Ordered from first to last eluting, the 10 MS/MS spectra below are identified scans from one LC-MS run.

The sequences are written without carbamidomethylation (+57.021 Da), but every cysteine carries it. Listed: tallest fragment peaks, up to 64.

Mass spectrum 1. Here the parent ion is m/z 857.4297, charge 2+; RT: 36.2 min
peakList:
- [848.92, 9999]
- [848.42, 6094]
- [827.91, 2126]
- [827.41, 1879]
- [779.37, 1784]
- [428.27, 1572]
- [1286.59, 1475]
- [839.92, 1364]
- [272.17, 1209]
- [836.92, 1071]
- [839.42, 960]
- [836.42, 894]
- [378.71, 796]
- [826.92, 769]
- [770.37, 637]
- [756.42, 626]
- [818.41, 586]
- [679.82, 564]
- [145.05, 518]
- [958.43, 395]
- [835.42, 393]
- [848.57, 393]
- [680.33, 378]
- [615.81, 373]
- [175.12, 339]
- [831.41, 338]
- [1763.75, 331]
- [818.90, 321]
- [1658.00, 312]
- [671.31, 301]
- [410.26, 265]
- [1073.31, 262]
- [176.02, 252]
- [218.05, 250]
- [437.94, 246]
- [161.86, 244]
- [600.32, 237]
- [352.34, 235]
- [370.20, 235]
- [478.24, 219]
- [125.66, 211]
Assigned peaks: 175.12 -> y1; 272.17 -> y2; 410.26 -> y3-H2O; 428.27 -> y3; 478.24 -> y8-NH3 2+; 600.32 -> y5; 671.31 -> y11-NH3 2+; 679.82 -> y11 2+; 756.42 -> y6; 770.37 -> b13 2+; 848.42 -> p-H2O 2+; 848.92 -> p-NH3 2+; 958.43 -> b8; 1286.59 -> b11
Call: LIEEQETDRGDRPR
Estimated probability: 90%
Cleavages seen: 6 of 13; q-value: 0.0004; Species: Arabidopsis thaliana; Order not shown by the fragments: L1-E3, E4-D8, G10-D11

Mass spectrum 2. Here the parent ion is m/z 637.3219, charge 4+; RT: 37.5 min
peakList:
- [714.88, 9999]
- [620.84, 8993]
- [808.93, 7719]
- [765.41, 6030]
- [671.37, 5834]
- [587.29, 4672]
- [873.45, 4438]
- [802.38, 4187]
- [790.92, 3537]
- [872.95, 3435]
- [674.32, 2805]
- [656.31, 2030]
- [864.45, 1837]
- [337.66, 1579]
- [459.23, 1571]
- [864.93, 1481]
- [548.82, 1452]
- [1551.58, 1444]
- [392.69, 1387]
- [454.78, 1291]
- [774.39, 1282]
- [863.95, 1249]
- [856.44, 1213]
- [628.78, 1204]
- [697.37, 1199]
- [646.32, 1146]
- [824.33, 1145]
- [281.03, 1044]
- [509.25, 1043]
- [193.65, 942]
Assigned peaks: 337.66 -> b7 2+; 392.69 -> b8-H2O 2+; 454.78 -> y9 2+; 459.23 -> b5; 509.25 -> b10 2+; 548.82 -> y11 2+; 587.29 -> b6; 620.84 -> y13 2+; 656.31 -> b7-H2O; 671.37 -> y14 2+; 674.32 -> b7; 714.88 -> y15 2+; 765.41 -> y16 2+; 802.38 -> b8; 808.93 -> y17 2+; 863.95 -> y18-H2O 2+; 864.45 -> y18-NH3 2+; 872.95 -> y18 2+; 873.45 -> y18 2+ M+1
Call: ARGSSQSQQSTSTGSSTARPGLAAPR
Estimated probability: 90%
Cleavages seen: 11 of 25; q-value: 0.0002; Order not shown by the fragments: A1-S5, G14-S15, S16-T17, A18-R26

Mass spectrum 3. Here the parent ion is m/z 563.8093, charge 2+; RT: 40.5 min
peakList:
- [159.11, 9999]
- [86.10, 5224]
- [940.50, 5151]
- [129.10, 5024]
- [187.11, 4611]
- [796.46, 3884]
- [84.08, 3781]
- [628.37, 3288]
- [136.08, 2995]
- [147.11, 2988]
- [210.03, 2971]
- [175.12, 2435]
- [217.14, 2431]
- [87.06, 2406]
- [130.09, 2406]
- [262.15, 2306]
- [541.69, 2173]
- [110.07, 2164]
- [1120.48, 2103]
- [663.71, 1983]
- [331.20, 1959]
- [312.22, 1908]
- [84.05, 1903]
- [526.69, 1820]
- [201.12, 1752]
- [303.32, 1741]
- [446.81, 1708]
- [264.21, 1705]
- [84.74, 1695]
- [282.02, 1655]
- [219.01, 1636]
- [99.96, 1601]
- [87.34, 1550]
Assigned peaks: 84.08 -> imm. K-NH3; 129.10 -> y1-H2O; 130.09 -> y1-NH3; 147.11 -> y1; 159.11 -> a2; 187.11 -> b2; 331.20 -> y3; 628.37 -> y6; 796.46 -> y8; 940.50 -> y10
Call: SVGSPAPVTPSK
Estimated probability: 90%
Cleavages seen: 5 of 11; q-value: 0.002; Order not shown by the fragments: S1-V2, G3-S4, P5-A6, P7-T9, P10-S11

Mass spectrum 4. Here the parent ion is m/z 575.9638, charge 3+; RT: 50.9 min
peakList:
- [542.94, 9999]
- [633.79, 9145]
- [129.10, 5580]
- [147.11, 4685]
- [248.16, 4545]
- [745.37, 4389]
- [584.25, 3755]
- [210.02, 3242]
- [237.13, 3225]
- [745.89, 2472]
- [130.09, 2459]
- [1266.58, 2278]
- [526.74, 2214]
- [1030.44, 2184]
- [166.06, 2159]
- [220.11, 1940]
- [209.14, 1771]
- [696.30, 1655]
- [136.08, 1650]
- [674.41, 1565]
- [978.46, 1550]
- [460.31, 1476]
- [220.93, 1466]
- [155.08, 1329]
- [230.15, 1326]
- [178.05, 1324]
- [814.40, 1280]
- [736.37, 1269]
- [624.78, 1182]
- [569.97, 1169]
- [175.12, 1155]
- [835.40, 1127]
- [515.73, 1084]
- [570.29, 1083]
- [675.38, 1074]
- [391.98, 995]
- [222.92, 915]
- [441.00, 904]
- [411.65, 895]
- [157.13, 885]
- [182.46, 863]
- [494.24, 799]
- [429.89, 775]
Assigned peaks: 129.10 -> y1-H2O; 130.09 -> y1-NH3; 147.11 -> y1; 209.14 -> a2; 230.15 -> y2-H2O; 237.13 -> b2; 248.16 -> y2; 460.31 -> y4; 526.74 -> b9 2+; 542.94 -> y14 3+; 569.97 -> p-H2O 3+; 570.29 -> p-NH3 3+; 624.78 -> b11-H2O 2+; 633.79 -> b11 2+; 674.41 -> y6; 736.37 -> y13-H2O 2+; 745.37 -> y13 2+; 1266.58 -> b11
Call: VHERENTGEVDVLTK
Estimated probability: 90%
Cleavages seen: 6 of 14; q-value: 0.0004; Species: Arabidopsis thaliana; Order not shown by the fragments: E3-E9, V10-D11, V12-L13

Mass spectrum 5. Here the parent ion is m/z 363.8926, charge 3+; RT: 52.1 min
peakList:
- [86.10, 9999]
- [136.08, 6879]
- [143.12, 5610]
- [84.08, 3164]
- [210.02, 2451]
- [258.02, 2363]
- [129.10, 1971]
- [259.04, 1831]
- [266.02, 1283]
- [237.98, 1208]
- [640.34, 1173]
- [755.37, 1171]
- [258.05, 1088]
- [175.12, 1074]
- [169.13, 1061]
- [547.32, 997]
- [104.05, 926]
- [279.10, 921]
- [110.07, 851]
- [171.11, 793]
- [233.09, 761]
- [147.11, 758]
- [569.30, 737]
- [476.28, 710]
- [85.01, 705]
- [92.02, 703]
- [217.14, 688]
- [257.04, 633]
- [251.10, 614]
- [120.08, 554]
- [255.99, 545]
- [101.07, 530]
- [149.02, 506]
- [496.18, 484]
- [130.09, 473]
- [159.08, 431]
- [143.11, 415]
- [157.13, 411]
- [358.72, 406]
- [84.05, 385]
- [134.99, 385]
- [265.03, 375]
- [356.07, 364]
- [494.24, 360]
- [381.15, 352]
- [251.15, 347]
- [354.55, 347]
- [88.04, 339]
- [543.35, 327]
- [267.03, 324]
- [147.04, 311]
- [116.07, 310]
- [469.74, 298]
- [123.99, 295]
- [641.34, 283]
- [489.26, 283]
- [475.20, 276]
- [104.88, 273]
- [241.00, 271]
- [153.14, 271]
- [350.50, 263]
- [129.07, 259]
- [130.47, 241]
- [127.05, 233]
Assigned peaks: 84.08 -> imm. K-NH3; 86.10 -> imm. L/I; 175.12 -> y1; 476.28 -> y4; 543.35 -> b5; 547.32 -> y5
Call: KITSIALSTR
Estimated probability: 85%
Cleavages seen: 3 of 9; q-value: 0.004; Order not shown by the fragments: K1-I5, L7-T9

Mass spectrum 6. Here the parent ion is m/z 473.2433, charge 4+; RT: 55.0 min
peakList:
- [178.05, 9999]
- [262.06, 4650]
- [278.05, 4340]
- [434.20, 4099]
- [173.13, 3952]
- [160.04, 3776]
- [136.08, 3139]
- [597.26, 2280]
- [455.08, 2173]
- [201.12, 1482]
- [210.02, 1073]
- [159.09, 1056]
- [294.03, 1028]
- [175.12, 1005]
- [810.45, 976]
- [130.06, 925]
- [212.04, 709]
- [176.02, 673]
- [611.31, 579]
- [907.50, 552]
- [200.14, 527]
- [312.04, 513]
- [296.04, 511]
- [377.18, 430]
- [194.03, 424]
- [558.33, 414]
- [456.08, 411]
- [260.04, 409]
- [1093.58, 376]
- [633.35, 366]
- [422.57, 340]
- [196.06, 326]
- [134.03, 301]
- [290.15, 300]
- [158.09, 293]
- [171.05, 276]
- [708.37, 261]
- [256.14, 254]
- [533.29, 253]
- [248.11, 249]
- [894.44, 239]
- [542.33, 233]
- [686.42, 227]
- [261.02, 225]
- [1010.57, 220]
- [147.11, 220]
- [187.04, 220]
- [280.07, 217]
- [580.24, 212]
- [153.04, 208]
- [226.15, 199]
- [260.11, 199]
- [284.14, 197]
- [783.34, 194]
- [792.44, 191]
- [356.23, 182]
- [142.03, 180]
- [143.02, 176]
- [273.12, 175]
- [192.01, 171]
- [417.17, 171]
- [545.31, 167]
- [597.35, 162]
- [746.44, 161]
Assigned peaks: 136.08 -> imm. Y; 158.09 -> y1-NH3; 159.09 -> imm. W; 173.13 -> a2; 175.12 -> y1; 201.12 -> b2; 273.12 -> y2-NH3; 290.15 -> y2; 377.18 -> y3; 417.17 -> y4-NH3; 434.20 -> y4; 545.31 -> b12-H2O 2+; 580.24 -> y5-NH3; 597.26 -> y5; 783.34 -> y6; 1010.57 -> b11
Call: TVAKPKGPSGSPWYGSDR
Estimated probability: 90%
Cleavages seen: 8 of 17; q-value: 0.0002; Order not shown by the fragments: T1-V2, A3-S11

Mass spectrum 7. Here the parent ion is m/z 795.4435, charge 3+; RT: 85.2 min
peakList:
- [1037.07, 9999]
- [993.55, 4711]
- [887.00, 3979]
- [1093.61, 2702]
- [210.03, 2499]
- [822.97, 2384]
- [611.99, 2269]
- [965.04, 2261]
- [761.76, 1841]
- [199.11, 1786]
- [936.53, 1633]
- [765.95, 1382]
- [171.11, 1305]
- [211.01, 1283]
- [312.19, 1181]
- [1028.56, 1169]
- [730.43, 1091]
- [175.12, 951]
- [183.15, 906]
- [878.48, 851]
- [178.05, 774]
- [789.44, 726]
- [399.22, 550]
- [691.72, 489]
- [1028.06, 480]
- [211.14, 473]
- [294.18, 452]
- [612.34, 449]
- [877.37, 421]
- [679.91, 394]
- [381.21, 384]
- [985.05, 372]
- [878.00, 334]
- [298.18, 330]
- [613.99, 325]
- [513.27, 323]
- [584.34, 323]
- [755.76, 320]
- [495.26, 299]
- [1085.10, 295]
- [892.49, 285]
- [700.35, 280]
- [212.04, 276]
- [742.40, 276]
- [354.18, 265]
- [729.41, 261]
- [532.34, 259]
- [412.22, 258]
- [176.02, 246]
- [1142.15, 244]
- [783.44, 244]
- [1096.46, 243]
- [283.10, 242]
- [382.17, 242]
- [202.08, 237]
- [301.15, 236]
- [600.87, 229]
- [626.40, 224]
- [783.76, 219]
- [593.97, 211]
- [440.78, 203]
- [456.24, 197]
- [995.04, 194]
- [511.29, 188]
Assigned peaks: 171.11 -> a2; 175.12 -> y1; 183.15 -> internal PI-CO; 199.11 -> b2; 202.08 -> internal SGG; 211.14 -> internal PI; 294.18 -> b3-H2O; 298.18 -> internal PIS; 301.15 -> internal SGGV; 312.19 -> b3; 381.21 -> b4-H2O; 399.22 -> b4; 412.22 -> internal PISGG; 456.24 -> b5; 495.26 -> b6-H2O; 511.29 -> internal PISGGV; 513.27 -> b6; 532.34 -> y10 2+; 584.34 -> a7; 600.87 -> y11 2+; 612.34 -> b7; 626.40 -> y6; 679.91 -> y13 2+; 691.72 -> y21 3+; 729.41 -> y22 3+; 730.43 -> y14 2+; 761.76 -> y23 3+; 765.95 -> y15 2+; 789.44 -> p-H2O 3+; 822.97 -> y16 2+; 878.48 -> y17-NH3 2+; 887.00 -> y17 2+; 936.53 -> y18 2+; 965.04 -> y19 2+; 985.05 -> y20-NH3 2+; 993.55 -> y20 2+; 1028.06 -> y21-H2O 2+; 1028.56 -> y21-NH3 2+; 1037.07 -> y21 2+; 1085.10 -> y22-NH3 2+; 1093.61 -> y22 2+; 1142.15 -> y23 2+
Call: TPISGGVQNATSAHALPRPALAVR
Estimated probability: 99%
Cleavages seen: 15 of 23; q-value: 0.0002; Order not shown by the fragments: S12-A13, A15-R18, P19-V23

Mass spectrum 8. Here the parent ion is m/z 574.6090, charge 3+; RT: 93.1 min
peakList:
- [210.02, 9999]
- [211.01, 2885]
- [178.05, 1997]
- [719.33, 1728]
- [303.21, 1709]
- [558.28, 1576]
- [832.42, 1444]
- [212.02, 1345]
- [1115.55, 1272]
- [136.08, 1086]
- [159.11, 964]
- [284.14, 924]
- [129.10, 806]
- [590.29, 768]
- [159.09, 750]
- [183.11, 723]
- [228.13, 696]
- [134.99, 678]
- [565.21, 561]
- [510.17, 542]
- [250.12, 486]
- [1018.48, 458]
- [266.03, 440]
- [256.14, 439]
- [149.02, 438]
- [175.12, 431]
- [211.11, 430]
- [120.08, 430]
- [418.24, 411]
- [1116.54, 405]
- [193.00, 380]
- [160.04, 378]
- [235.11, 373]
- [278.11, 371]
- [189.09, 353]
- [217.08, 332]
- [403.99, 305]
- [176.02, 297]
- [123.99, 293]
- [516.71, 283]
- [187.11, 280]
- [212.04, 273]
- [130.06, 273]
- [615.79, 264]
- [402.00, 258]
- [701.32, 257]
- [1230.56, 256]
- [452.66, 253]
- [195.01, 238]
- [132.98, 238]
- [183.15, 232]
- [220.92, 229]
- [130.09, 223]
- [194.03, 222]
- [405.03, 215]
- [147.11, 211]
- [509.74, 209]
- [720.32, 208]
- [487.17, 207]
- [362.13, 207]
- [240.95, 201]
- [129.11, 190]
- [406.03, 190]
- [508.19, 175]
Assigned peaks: 136.08 -> imm. Y; 159.09 -> imm. W; 175.12 -> y1; 211.11 -> b2-NH3; 228.13 -> b2; 303.21 -> y2; 418.24 -> y3; 509.74 -> y8 2+; 558.28 -> y9 2+; 590.29 -> y5; 615.79 -> y10 2+; 701.32 -> y6-H2O; 719.33 -> y6; 832.42 -> y7; 1018.48 -> y8; 1115.55 -> y9; 1230.56 -> y10
Call: INYTDPWIEGDDKR
Estimated probability: 99%
Cleavages seen: 10 of 13; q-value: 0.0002; Order not shown by the fragments: I1-N2, Y3-T4, G10-D11

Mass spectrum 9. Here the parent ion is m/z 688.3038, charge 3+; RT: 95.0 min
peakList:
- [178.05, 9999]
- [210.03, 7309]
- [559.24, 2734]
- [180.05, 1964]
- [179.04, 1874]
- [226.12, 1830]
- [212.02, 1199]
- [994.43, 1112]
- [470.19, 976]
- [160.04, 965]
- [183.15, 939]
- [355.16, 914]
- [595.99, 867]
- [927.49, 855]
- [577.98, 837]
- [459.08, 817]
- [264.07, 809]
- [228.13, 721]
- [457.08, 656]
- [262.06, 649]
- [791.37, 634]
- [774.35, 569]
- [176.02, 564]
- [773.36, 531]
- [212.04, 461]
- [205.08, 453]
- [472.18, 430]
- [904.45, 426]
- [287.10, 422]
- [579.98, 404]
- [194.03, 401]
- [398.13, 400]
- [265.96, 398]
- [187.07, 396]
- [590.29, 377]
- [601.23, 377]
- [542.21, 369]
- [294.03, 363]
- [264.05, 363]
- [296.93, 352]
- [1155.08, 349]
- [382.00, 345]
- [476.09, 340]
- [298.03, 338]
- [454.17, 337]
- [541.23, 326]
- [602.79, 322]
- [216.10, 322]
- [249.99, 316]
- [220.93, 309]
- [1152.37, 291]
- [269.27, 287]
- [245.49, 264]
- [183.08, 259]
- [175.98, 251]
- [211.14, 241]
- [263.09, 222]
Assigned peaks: 187.07 -> y2-H2O; 205.08 -> y2; 228.13 -> b2; 541.23 -> y5-H2O; 542.21 -> y5-NH3; 559.24 -> y5; 590.29 -> b5; 773.36 -> b7-H2O; 791.37 -> b7; 904.45 -> b8
Call: VQFNTSNIEGGGDGQPQEDA
Estimated probability: 90%
Cleavages seen: 6 of 19; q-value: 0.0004; Species: Arabidopsis thaliana; Order not shown by the fragments: V1-Q2, F3-T5, S6-N7, E9-Q15, P16-E18, D19-A20

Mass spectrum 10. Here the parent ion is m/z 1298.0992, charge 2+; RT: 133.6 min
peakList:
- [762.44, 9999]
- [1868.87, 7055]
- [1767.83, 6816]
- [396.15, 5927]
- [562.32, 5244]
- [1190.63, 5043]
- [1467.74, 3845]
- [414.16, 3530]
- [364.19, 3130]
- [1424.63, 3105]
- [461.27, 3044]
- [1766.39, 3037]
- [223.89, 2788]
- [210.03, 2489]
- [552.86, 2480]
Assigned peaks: 364.19 -> internal SYL; 396.15 -> b3-H2O; 414.16 -> b3; 461.27 -> y5; 562.32 -> y6; 762.44 -> y8; 1190.63 -> y12; 1767.83 -> y17; 1868.87 -> y18
Call: YSYLAETGDEFEEEGISLTGSGIK
Estimated probability: 90%
Cleavages seen: 7 of 23; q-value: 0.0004; Order not shown by the fragments: Y1-Y3, L4-E6, G8-E12, E13-I16, S17-L18, G20-K24

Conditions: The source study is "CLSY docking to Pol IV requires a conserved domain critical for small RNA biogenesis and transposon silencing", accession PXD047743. organism=Arabidopsis thaliana. The sample: material: flowers, immunoprecipitated. Digestion protease: trypsin. Spectrometer: Q Exactive.